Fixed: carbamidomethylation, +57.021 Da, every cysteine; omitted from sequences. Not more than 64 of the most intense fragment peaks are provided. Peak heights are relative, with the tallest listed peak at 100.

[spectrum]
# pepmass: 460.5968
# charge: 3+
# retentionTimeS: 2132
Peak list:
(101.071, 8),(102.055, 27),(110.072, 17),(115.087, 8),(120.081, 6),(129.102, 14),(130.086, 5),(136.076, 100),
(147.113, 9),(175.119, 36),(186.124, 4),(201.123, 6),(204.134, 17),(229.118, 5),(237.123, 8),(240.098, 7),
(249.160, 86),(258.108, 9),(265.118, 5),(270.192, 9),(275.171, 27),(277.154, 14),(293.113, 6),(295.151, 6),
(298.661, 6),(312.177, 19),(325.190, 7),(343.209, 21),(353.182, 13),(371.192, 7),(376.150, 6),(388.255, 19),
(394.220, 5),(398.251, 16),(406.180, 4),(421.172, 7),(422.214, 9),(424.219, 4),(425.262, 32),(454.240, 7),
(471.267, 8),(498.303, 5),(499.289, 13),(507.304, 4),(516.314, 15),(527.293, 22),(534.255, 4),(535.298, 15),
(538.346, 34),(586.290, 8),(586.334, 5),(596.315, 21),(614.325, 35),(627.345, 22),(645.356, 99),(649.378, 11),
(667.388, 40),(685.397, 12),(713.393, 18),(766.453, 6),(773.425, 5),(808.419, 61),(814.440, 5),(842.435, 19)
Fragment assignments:
- y(1), 175.119
- y(2), 312.177
- y(3), 425.262
- y(4), 538.346
- y(5), 667.388
- y(6), 766.453
- b(2), 270.192
- b(3), 398.251
- b(4), 527.293
- b(5), 614.325
- b(6), 713.393
- b(7), 842.435
- y(2)-NH3, 295.151
- y(5)-H2O, 649.378
- y(5)-H2O 2+, 325.190
- b(5)-H2O, 596.315
- b(5)-H2O 2+, 298.661
- a(5), 586.334
- a(6), 685.397
- a(7), 814.440
- int LQE-H2O, 353.182
- int LQE, 371.192
- imm(Q), 101.071
- imm(E), 102.055
- imm(H), 110.072
Best match: RLQESVELLHR - 0.99
Mods: none; Precursor mass error: +0.3 ppm; Intensity explained: 39%; Cleavages seen: 9 of 10; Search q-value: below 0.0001; Protein's organism: Dicentrarchus labrax; Measured neutral mass: 1378.769 Da; Residues the ladder does not order: R1-L2
Probably mixed in: GGGHILPYDQPAR (3+), giving y(3) 343.209, b(5) 422.214, y(4) 471.267, b(6) 535.298, y(5) 586.290

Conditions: This one is from Dicentrarchus labrax. Conditions of this sample: material: liver; time: 85 days of feeding. Digested with trypsin. For these measurements the instrument was Q Exactive.